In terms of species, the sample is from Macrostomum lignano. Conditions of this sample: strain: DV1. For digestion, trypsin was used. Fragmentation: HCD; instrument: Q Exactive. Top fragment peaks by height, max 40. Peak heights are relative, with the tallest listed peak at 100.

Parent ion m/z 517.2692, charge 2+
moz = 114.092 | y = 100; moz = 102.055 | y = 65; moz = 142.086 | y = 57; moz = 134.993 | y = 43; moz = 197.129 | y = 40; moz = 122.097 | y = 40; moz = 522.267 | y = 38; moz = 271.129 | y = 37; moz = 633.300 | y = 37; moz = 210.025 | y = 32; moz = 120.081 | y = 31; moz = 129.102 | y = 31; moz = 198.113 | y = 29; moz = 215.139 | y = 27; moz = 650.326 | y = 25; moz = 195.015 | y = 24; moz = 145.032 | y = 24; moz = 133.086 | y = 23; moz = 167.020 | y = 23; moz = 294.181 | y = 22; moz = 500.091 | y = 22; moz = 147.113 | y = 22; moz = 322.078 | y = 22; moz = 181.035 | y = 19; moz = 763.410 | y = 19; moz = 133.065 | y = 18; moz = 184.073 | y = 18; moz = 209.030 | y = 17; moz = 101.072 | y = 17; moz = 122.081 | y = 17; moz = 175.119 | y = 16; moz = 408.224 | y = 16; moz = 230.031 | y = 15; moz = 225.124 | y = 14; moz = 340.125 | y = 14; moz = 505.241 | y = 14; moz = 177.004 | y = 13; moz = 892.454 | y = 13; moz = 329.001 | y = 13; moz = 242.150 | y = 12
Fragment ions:
101.072 imm(Q)
102.055 imm(E)
114.092 a1+
120.081 imm(F)
129.102 y1-H2O+
142.086 b1+
147.113 y1+
271.129 b2+
294.181 y2+
408.224 y3+
505.241 y4-NH3+
522.267 y4+
633.300 y5-NH3+
650.326 y5+
763.410 y6+
892.454 y7+
Candidates, best first:
1) (ac)-VELQNNFK [99%]
Elemental formula: C46H72N12O15
Intensity explained: 50%
Bond coverage: 7 of 7
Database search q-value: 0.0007